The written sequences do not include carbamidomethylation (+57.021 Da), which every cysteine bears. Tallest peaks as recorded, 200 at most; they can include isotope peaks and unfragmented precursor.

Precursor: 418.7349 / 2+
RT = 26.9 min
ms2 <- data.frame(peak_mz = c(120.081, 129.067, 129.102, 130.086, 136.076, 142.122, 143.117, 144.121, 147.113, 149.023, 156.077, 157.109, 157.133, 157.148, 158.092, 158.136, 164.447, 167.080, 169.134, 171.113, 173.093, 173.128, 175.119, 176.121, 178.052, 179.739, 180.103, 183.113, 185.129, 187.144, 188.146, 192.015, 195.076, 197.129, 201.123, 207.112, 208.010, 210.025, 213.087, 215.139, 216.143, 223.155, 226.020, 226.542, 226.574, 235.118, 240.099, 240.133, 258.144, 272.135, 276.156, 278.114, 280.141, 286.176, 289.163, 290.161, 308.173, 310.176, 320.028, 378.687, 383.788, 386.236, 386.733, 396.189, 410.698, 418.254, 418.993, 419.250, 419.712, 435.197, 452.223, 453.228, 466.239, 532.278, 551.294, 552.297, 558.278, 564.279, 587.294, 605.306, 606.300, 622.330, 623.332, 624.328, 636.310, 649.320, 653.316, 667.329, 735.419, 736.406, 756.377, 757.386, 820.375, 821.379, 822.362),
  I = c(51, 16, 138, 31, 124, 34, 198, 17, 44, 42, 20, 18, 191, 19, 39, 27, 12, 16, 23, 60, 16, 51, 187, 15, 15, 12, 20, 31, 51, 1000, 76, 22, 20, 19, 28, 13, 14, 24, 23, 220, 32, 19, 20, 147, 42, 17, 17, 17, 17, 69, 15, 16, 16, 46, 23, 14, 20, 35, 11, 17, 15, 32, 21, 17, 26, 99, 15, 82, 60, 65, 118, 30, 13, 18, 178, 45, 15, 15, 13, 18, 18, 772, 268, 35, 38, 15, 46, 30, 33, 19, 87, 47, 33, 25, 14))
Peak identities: 187.144 (a2), 622.330 (y5), 623.332 (y5 M+1), 215.139 (b2), 143.117 (internal AV-CO), 157.133 (internal LA-CO), 175.119 (y1), 551.294 (y4), 136.076 (imm Y), 452.223 (y3), 188.146 (a2 M+1), 272.135 (y2-NH3), 435.197 (y3-NH3), 171.113 (internal AV), 185.129 (internal LA), 286.176 (b3), 552.297 (y4 M+1), 158.092 (y1-NH3), 735.419 (y6), 216.143 (b2 M+1), 453.228 (y3 M+1), 158.136 (internal LA-CO M+1), 289.163 (y2), 197.129 (b2-H2O), 605.306 (y5-NH3), 157.109 (y1-H2O), 144.121 (internal AV-CO M+1), 278.114 (internal YN), 176.121 (y1 M+1)
Candidates:
#1 TLAVYNR [0.99]
Chemical formula: C37H61N11O11; Error: +0.1 ppm; Intensity explained: 66%; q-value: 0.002; Source protein: Sugar ABC transporter permease (CBS1_00230, A0ABX5QU40); Protein positions: 233-239; Neutral mass: 835.455 Da; Cleavage: one end was not made by the enzyme; Residues whose order the peaks leave open: none

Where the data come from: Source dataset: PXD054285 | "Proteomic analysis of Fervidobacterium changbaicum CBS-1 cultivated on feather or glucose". The material is from Fervidobacterium changbaicum. Sample details: strain: CBS-1; genome: CP026721. The proteins were cleaved with trypsin. These spectra were measured on Orbitrap Exploris 480.